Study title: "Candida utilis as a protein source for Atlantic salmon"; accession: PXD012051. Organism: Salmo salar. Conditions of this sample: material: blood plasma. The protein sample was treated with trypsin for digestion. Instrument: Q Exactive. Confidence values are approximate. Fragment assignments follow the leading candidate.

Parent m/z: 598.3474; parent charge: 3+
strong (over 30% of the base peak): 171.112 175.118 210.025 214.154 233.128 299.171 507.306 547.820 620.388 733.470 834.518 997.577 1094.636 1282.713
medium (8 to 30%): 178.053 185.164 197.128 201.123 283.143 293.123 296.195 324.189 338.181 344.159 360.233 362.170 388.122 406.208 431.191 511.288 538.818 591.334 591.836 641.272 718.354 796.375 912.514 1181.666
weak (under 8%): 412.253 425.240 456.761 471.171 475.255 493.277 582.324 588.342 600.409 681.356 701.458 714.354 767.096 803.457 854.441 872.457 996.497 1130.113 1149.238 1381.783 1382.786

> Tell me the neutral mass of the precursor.
1792.020 Da, obtained as 3 × (m/z − 1.00728).

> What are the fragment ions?
y1 +R: 175.118
y2 +K(+57.02): 360.233
y3 +F: 507.306
y4 +L: 620.388
y5 +I: 733.470
y6 +T: 834.518
y7 +Y: 997.577
y8 +P: 1094.636
y8++: 547.820
y9 +S: 1181.666
y9++: 591.334
y10 +T: 1282.713
y11 +V: 1381.783
b2 +GI: 171.112
b3 +Q: 299.171
b4 +I: 412.253
y8-H2O++: 538.818
y13-NH3++: 803.457
int(VT): 201.123
int(PYT-H2O): 344.159
int(PYT): 362.170
int(PYTI): 475.255
int(PYTIL): 588.342
y9++ M+1: 591.836
y11 M+1: 1382.786

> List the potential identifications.
GIQIVTSPYTILFK(+57.02)R
Match probability: 90%

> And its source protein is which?
Complement C3 (LOC106595495, A0A1S3QRL5), residues 358 to 372 (not unique: other genes encoding it, 3).

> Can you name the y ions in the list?
y1, y2, y3, y4, y5, y6, y7, y8, y9, y10 and y11.